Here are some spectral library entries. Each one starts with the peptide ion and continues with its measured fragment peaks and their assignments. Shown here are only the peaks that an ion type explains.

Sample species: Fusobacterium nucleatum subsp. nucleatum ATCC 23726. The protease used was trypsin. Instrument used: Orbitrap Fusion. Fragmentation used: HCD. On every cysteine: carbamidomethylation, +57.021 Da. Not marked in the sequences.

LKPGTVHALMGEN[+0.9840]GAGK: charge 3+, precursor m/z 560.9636
<peaks>
147.113/57 <y1>
186.124/24 <y2-H2O>
201.123/60 <TV internal>
204.134/78 <y2>
209.103/22 <HA internal>
238.119/32 <PGT-H2O internal>
242.186/38 <b2>
256.129/63 <PGT internal>
332.193/100 <y4>
355.198/23 <PGTV internal>
447.220/75 <y5>
492.258/42 <PGTVH internal>
543.257/31 <y11^2>
563.295/66 <PGTVHA internal>
633.286/63 <y7>
720.353/73 <y15^2>
764.326/65 <y8>
877.410/60 <y9>
948.448/70 <y10>
1085.507/52 <y11>
</peaks>
Conf.: secure, 99%